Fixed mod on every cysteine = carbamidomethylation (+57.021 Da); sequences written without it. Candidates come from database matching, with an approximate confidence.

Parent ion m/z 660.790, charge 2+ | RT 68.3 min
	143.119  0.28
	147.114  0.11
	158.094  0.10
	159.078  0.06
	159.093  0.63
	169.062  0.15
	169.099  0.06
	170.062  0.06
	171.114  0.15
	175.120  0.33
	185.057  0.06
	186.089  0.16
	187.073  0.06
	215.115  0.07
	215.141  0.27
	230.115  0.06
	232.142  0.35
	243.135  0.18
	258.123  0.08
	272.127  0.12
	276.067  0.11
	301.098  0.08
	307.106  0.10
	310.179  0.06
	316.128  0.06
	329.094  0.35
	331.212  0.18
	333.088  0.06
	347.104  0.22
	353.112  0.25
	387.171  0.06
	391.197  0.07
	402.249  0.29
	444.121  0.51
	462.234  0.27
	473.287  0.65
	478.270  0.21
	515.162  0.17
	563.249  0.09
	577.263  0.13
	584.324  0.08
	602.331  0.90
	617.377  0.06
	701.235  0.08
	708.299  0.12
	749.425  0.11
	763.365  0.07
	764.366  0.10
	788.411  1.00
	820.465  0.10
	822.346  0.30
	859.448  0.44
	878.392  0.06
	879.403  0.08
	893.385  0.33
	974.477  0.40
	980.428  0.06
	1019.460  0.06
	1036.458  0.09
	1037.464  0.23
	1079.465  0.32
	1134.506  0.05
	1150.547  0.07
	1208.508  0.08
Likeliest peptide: EGCDAWEAAVGR - confident
Modified residues: only the fixed ones
Chemical formula: C54H81N17O20S
Explained intensity: 60%
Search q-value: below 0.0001
Precursor neutral mass: 1319.565 Da
Residues whose order the peaks leave open: E1-G2
Peak identities: 158.094 y1-17, 159.078 a2, 159.093 W immonium, 169.062 b2-18, 175.120 y1, 187.073 b2, 215.115 y2-17, 232.142 y2, 258.123 int. AW, 272.127 int. EAA, 276.067 int. CD, 329.094 b3-18, 331.212 y3, 333.088 int. GCD, 347.104 b3, 387.171 int. AWE, 402.249 y4, 444.121 b4-18, 473.287 y5, 515.162 b5-18, 584.324 y6-18, 602.331 y6, 701.235 b6-18, 788.411 y7, 859.448 y8, 974.477 y9, 1134.506 y10
Likely also present: GILGTDSLGDSER [z=2] - 171.114 b2, 391.197 y3, 563.249 y5, 763.365 y7, 878.392 y8, 1036.458 y10

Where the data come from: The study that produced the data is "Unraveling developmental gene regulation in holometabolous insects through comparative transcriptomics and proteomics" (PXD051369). Derived from Bombyx mori. Experimental condition: material: whole animal; time: egg, freshly laid (white); stage: egg. Digested with trypsin. Instrument: Orbitrap Exploris 480 (fragmentation by HCD).